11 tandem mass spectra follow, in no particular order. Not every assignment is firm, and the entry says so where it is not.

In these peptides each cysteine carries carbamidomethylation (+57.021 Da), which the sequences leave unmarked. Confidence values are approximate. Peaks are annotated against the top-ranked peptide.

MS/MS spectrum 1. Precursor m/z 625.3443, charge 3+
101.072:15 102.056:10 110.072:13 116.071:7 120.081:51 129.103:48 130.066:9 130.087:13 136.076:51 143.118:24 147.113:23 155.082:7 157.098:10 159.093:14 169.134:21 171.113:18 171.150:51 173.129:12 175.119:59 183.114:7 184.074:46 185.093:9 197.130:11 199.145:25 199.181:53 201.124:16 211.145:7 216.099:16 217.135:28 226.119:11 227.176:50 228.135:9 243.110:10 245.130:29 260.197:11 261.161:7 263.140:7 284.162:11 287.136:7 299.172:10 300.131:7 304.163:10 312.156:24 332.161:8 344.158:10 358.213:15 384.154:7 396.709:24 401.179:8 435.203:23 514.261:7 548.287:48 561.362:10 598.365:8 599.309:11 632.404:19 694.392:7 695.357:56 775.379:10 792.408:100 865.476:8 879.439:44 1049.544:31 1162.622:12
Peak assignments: 175.119 is y1+ +R | 304.163 is y2+ +E | 435.203 is y3+ +M | 548.287 is y4+ +L | 695.357 is y5+ +F | 792.408 is y6+ +P | 396.709 is y6++ | 879.439 is y7+ +S | 1049.544 is y9+ +GL | 1162.622 is y10+ +L | 199.145 is b2+ +VV | 599.309 is b6+ | 287.136 is y2-NH3+ | 775.379 is y6-NH3+ | 694.392 is b7-H2O+ | 865.476 is b9-NH3+ | 171.150 is a2+ | 143.118 is int(GI-CO) | 157.098 is int(SP-CO) | 171.113 is int(GI) | 173.129 is int(VT-CO) | 183.114 is int(VT-H2O) | 185.093 is int(SP) | 199.181 is int(IL-CO) | 201.124 is int(VT) | 216.099 is int(TN) | 217.135 is int(PF-CO) | 227.176 is int(IL) | 243.110 is int(NQ) | 245.130 is int(PF) | 261.161 is int(FL) | 299.172 is int(QGI) | 300.131 is int(NQG) | 332.161 is int(SPF) | 344.158 is int(TNQ) | 358.213 is int(PFL) | 401.179 is int(TNQG) | 101.072 is Q immonium | 102.056 is E immonium | 120.081 is F immonium
Top hit: VVTNQGILGLSPFLMER - 0.99
Bond coverage: 11 of 16
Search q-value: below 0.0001
Neutral mass: 1873.011 Da

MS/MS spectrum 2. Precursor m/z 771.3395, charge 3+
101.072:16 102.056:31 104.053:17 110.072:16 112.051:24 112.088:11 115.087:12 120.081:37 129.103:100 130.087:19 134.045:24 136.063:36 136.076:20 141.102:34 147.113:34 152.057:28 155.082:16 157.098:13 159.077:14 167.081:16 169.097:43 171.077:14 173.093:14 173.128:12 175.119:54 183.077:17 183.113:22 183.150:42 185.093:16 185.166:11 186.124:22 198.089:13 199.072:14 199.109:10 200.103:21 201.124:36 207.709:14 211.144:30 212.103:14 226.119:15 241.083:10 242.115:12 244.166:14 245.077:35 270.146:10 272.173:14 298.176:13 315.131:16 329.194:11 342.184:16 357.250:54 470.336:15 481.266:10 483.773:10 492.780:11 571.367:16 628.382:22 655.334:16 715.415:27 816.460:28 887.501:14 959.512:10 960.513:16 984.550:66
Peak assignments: 175.119 is y1+ +R | 571.367 is y5+ | 628.382 is y6+ +G | 715.415 is y7+ +S | 816.460 is y8+ +T | 887.501 is y9+ +A | 984.550 is y10+ +P | 492.780 is y10++ | 200.103 is b2+ +AQ | 315.131 is b3+ +D | 483.773 is y10-H2O++ | 183.077 is b2-NH3+ | 242.115 is int(SGP) | 270.146 is int(PAT) | 101.072 is Q immonium | 102.056 is E immonium | 104.053 is M immonium | 112.088 is R-NH3 immonium
Top hit: AQDAGDVS[Phospho]DM[Oxidation]LEPATSGPSVLR - 0.90
Bond coverage: 9 of 21
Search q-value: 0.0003
Neutral mass: 2310.997 Da

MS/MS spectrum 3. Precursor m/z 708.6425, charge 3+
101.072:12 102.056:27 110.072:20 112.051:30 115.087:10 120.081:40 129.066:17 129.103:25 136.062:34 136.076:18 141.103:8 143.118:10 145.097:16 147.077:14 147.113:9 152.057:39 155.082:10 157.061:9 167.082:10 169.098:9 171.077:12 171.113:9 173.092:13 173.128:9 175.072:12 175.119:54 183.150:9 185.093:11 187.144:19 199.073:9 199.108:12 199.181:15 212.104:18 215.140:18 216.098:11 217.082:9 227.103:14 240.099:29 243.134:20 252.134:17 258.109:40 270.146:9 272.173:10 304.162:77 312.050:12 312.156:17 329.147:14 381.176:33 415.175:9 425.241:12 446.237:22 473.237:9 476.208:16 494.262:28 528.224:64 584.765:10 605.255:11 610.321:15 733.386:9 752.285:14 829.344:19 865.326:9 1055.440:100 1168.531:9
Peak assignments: 175.119 is y1+ +R | 304.162 is y2+ +E | 476.208 is y4+ +GD | 605.255 is y5+ +E | 829.344 is y7+ +SH | 415.175 is y7++ | 1055.440 is y9+ +PE | 528.224 is y9++ | 1168.531 is y10+ +I | 584.765 is y10++ | 175.072 is b2+ +SS | 157.061 is b2-H2O+ | 258.109 is b3-H2O+ | 329.147 is b4-H2O+ | 147.077 is a2+ | 102.056 is E immonium | 110.072 is H immonium
Top hit: SSTASS[Phospho]LELIPESHEGDER - 0.40 or SSTAS[Phospho]SLELIPESHEGDER - 0.25 or SST[Phospho]ASSLELIPESHEGDER - 0.10
Neutral mass: 2122.906 Da

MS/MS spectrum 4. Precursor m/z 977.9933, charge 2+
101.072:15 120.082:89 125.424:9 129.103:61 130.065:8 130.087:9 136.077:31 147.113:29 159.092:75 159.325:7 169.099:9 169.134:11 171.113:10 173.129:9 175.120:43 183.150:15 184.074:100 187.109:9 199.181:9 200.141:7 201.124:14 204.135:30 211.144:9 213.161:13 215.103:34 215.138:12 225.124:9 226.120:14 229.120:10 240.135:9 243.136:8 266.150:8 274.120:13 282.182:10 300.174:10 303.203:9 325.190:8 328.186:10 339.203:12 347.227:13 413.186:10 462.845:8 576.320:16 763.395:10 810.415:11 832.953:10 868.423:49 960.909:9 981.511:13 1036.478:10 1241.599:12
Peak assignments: 147.113 is y1+ +K | 204.135 is y2+ +G | 303.203 is y3+ +V | 576.320 is y5+ +CL | 810.415 is y7+ +YA | 1241.599 is y11+ | 215.103 is b2+ +VD | 328.186 is b3+ +I | 129.103 is y1-H2O+ | 130.087 is y1-NH3+ | 187.109 is a2+ | 136.077 is Y immonium | 159.092 is W immonium
Top hit: VDIWSLGCTLYACLVGK - 0.99
Bond coverage: 8 of 16
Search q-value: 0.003
Neutral mass: 1953.972 Da

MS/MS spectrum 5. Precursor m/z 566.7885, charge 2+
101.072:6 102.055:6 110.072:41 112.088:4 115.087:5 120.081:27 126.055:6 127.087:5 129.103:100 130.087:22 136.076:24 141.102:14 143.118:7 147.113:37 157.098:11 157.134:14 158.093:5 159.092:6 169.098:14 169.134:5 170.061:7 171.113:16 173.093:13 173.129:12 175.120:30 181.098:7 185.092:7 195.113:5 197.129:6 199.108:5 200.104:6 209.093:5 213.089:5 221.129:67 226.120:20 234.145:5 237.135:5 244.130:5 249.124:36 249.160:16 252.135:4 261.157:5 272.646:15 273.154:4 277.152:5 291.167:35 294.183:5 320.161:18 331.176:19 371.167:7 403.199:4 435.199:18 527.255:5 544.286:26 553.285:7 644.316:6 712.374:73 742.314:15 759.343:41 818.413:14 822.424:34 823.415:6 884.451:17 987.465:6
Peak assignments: 175.120 is y1+ +R | 544.286 is y6+ | 272.646 is y6++ | 712.374 is y8+ +PA | 249.124 is b2+ +TF | 320.161 is b3+ +A | 158.093 is y1-NH3+ | 527.255 is y6-NH3+ | 403.199 is b4-H2O+ | 221.129 is a2+ | 226.120 is int(APG) | 112.088 is R-NH3 immonium | 120.081 is F immonium
Top hit: TFATPAPGASGR - 0.90
Bond coverage: 5 of 11
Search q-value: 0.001
Neutral mass: 1131.562 Da

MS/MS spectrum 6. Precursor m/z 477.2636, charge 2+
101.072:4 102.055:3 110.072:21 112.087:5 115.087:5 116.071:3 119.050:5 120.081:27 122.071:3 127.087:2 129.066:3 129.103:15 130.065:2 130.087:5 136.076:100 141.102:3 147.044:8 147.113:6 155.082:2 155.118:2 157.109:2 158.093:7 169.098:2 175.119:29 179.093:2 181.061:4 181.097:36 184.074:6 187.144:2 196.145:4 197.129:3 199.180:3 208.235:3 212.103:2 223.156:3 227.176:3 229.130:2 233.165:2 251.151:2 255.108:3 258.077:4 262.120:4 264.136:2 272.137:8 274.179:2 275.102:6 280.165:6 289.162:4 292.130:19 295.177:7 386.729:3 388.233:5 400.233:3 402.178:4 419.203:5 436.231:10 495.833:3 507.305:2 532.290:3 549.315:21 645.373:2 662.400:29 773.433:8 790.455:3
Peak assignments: 175.119 is y1+ +R | 289.162 is y2+ +N | 436.231 is y3+ +F | 549.315 is y4+ +L | 662.400 is y5+ +I | 790.455 is y6+ +Q | 292.130 is b2+ +YQ | 157.109 is y1-H2O+ | 158.093 is y1-NH3+ | 272.137 is y2-NH3+ | 419.203 is y3-NH3+ | 532.290 is y4-NH3+ | 645.373 is y5-NH3+ | 773.433 is y6-NH3+ | 275.102 is b2-NH3+ | 264.136 is a2+ | 199.180 is int(IL-CO) | 227.176 is int(IL) | 262.120 is int(FN) | 101.072 is Q immonium | 112.087 is R-NH3 immonium | 120.081 is F immonium | 136.076 is Y immonium
Top hit: YQILFNR - 0.99
Bond coverage: 6 of 6
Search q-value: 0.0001
Neutral mass: 952.513 Da

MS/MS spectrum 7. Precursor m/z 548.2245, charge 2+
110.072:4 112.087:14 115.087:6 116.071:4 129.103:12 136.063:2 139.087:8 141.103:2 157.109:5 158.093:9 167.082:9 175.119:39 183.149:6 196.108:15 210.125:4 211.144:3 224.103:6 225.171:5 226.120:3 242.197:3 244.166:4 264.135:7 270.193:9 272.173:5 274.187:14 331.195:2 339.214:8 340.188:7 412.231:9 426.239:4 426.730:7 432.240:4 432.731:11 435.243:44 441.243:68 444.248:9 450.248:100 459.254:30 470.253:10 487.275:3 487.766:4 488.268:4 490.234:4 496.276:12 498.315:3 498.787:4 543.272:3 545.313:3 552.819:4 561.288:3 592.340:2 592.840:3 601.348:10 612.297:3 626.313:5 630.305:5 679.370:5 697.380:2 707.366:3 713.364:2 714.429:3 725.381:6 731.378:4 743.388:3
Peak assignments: 175.119 is y1+ +R | 274.187 is y2+ +V | 270.193 is b2+ +RL | 157.109 is y1-H2O+ | 158.093 is y1-NH3+ | 561.288 is y5-H3PO4+ | 339.214 is b3-H3PO4+ | 470.253 is b4-H3PO4+ | 242.197 is a2+ | 112.087 is R-NH3 immonium
Top hit: RLS[Phospho]MSS[Phospho]VR - 0.65 or RLS[Phospho]MS[Phospho]SVR - 0.25 or RLSMS[Phospho]S[Phospho]VR - 0.05
Neutral mass: 1094.434 Da

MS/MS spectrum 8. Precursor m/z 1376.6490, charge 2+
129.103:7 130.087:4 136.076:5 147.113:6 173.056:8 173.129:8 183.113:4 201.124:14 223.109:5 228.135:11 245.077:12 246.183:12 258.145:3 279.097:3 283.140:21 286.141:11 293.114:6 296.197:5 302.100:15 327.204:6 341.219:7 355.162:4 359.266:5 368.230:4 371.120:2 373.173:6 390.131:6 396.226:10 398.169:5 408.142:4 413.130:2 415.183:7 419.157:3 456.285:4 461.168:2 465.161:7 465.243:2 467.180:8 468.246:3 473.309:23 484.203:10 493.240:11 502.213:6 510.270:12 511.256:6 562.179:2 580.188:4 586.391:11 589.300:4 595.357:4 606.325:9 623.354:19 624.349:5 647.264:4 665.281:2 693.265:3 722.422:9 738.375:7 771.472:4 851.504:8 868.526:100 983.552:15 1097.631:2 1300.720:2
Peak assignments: 147.113 is y1+ +K | 246.183 is y2+ +V | 359.266 is y3+ +L | 473.309 is y4+ +N | 586.391 is y5+ +I | 771.472 is y7+ +GQ | 868.526 is y8+ +P | 983.552 is y9+ +D | 1300.720 is y12+ +GFI | 201.124 is b2+ +IS | 129.103 is y1-H2O+ | 130.087 is y1-NH3+ | 456.285 is y4-NH3+ | 851.504 is y8-NH3+ | 183.113 is b2-H2O+ | 296.197 is b3-H2O+ | 468.246 is b5-H2O+ | 173.129 is a2+ | 173.056 is int(GD) | 228.135 is int(IN) | 245.077 is int(DE) | 258.145 is int(SIG) | 279.097 is int(YD) | 283.140 is int(PGQ) | 286.141 is int(IGD) | 293.114 is int(EY) | 302.100 is int(GDE) | 327.204 is int(NLV) | 341.219 is int(INL) | 373.173 is int(SIGD) | 390.131 is int(DEY-H2O) | 396.226 is int(PGQI) | 398.169 is int(DPGQ) | 408.142 is int(DEY) | 415.183 is int(IGDE) | 465.161 is int(GDEY) | 510.270 is int(PGQIN) | 623.354 is int(PGQINL) | 136.076 is Y immonium
Top hit: ISIGDEYDADEDEGFIDPGQINLVK - 0.90
Bond coverage: 10 of 24
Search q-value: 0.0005
Neutral mass: 2751.283 Da

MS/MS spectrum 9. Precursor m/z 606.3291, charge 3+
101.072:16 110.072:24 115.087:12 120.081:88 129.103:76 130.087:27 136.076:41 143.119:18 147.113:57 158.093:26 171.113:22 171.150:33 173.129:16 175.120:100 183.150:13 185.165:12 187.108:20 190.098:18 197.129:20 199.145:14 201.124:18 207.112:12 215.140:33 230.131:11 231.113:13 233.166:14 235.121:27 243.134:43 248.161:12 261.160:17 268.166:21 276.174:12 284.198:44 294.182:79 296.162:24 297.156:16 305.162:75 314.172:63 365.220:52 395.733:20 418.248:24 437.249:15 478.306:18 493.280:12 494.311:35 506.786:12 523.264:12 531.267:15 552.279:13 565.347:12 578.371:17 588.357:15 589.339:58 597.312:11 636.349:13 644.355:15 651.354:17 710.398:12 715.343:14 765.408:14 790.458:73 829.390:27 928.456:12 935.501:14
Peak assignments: 147.113 is y1+ +K | 494.311 is y4+ +PHI | 565.347 is y5+ +A | 790.458 is y7+ +PQ | 395.733 is y7++ | 715.343 is b7+ | 829.390 is b8+ +N | 928.456 is b9+ +V | 129.103 is y1-H2O+ | 130.087 is y1-NH3+ | 636.349 is y12-NH3++ | 268.166 is int(PGL) | 297.156 is int(PQA) | 531.267 is int(PQAPH) | 644.355 is int(PQAPHI) | 101.072 is Q immonium | 110.072 is H immonium | 120.081 is F immonium
Top hit: FPGLNADNVVPQAPHIK - 0.90
Bond coverage: 7 of 16
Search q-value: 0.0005
Neutral mass: 1815.965 Da

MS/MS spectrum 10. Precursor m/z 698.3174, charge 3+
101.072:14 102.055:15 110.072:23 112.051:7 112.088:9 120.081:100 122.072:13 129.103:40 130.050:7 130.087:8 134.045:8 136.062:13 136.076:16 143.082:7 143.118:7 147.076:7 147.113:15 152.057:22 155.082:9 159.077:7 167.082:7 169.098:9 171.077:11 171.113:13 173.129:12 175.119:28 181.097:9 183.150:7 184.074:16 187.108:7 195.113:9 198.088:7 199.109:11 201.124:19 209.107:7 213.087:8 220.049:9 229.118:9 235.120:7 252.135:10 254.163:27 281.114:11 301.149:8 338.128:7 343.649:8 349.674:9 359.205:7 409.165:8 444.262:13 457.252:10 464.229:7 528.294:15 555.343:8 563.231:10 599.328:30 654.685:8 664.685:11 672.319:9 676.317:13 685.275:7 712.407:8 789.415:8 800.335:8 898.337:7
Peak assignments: 175.119 is y1+ +R | 464.229 is y4+ +MSA | 301.149 is y5++ +H | 349.674 is y6++ +P | 254.163 is b2+ +RP | 898.337 is b7+ | 672.319 is b6-H3PO4+ | 101.072 is Q immonium | 102.055 is E immonium | 110.072 is H immonium | 112.088 is R-NH3 immonium | 136.076 is Y immonium
Top hit: RPS[Phospho]AYDQPTGLEPHMSAR - 0.55 or RPSAY[Phospho]DQPTGLEPHMSAR - 0.30
Neutral mass: 2091.930 Da

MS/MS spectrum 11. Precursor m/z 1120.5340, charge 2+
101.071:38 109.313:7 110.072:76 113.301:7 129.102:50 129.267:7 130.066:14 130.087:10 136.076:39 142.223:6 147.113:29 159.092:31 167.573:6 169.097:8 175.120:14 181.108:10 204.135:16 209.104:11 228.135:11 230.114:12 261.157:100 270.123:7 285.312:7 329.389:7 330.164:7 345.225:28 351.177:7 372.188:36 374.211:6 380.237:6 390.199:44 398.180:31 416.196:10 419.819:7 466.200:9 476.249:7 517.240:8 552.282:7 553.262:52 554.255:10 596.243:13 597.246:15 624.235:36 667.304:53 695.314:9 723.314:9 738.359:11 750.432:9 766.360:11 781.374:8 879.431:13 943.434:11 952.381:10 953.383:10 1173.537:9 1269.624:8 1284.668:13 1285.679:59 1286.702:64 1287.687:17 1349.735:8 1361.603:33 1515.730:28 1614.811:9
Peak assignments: 147.113 is y1+ +K | 204.135 is y2+ +G | 261.157 is y3+ +G | 390.199 is y4+ +E | 553.262 is y5+ +Y | 667.304 is y6+ +N | 943.434 is y8+ +YL | 1173.537 is y10+ +TE | 1361.603 is y12+ +ST | 416.196 is b3+ +WTQ | 766.360 is b6+ +VNH | 879.431 is b7+ +L | 129.102 is y1-H2O+ | 130.087 is y1-NH3+ | 372.188 is y4-H2O+ | 270.123 is b2-H2O+ | 398.180 is b3-H2O+ | 228.135 is int(QV) | 230.114 is int(TQ) | 351.177 is int(VNH) | 101.071 is Q immonium | 110.072 is H immonium | 136.076 is Y immonium | 159.092 is W immonium
Top hit: WTQVNHLSTTEYLNYEGGK - 0.99
Bond coverage: 11 of 18
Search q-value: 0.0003
Neutral mass: 2239.053 Da

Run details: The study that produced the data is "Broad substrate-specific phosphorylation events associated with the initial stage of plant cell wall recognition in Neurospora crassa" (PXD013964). The biological source of the sample is Neurospora crassa. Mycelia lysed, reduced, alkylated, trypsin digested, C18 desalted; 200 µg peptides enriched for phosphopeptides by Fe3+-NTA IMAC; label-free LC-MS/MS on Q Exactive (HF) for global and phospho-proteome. The proteins underwent trypsin digestion.